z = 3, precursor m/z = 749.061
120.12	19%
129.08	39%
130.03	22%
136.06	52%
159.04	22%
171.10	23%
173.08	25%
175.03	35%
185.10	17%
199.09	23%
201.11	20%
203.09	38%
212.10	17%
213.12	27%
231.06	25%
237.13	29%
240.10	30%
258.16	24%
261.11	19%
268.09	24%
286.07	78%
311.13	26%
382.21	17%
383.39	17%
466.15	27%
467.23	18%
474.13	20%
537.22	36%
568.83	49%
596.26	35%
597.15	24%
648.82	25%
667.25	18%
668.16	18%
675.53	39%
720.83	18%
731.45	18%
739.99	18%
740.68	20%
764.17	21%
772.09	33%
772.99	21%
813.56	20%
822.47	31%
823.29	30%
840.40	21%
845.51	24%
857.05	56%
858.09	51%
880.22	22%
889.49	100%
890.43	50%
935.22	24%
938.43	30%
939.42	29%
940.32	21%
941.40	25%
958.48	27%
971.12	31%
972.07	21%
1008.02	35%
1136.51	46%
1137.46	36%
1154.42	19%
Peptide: TALPNVAVQSQPTSSTTTSIGGK (prob. 99%)
Formula: C94H161N27O36
Intensity explained: 27%
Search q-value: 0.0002
Neutral mass: 2244.161 Da
Annotation:
  129.08 y1-H2O
  173.08 b2
  231.06 y5(2+)
  258.16 a3
  261.11 y3
  268.09 b3-H2O
  286.07 b3
  568.83 y12(2+)
  596.26 b6
  667.25 b7
  731.45 y15-H2O(2+)
  740.68 y15(2+)
  764.17 y8
  938.43 y10
  1136.51 y12
  1137.46 y12 13C

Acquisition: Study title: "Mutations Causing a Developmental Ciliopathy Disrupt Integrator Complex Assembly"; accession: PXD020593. The study covers Drosophila melanogaster and Homo sapiens. Sample conditions: strain: S2. Cleaved with trypsin. The mass spectrometer was Orbitrap Fusion. The fragment scans are low resolution (about ±0.5 m/z).